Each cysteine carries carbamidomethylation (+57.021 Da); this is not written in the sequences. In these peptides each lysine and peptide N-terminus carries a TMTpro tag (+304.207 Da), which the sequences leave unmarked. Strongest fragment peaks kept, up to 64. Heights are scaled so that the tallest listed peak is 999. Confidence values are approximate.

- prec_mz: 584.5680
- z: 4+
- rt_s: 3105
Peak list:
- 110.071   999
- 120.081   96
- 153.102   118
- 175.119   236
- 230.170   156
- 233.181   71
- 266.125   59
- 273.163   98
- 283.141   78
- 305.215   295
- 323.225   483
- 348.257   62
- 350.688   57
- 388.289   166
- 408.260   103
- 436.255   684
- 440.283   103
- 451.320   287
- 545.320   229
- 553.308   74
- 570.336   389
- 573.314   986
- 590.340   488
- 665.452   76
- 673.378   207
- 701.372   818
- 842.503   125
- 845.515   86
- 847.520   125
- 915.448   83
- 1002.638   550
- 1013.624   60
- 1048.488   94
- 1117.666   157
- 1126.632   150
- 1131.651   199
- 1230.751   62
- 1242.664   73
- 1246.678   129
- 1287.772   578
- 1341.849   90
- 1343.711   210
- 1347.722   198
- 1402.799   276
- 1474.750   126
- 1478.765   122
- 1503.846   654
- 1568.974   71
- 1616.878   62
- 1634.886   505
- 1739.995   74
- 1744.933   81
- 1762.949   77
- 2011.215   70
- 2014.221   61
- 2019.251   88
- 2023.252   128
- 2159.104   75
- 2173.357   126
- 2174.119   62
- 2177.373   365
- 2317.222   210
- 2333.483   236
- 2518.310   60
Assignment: MHQMTDGLDKPGQIR - very strong
Modifications: only the fixed ones
Molecular formula: C87[13C]14H169N25[15N]4O29S2
Share of listed intensity explained: 60%
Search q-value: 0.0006
Observed mass: 2334.243 Da
Termini: one end was not made by the enzyme
Residues the ladder does not order: P11-I14
Labelled peaks: Imm-H 110.071; y(1) 175.119; int. HQ 266.125; int. PGQ 283.141; cleaved tag 305.215; a(1) 408.260; b(1) 436.255; a(2) 545.320; y(5)-NH3 553.308; y(5) 570.336; b(2) 573.314; a(3) 673.378; b(3) 701.372; b(5)-H2O 915.448; y(6) 1002.638; b(6) 1048.488; y(7) 1117.666; y(8) 1230.751; y(9) 1287.772; y(10) 1402.799; y(11) 1503.846; y(12)-H2O 1616.878; y(12) 1634.886; y(13)-H2O 1744.933; y(13) 1762.949

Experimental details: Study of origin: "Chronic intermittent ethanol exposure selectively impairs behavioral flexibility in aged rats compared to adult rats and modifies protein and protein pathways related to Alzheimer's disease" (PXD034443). Source species: Rattus norvegicus. Cleavage enzyme: trypsin. Data were collected on Q Exactive HF.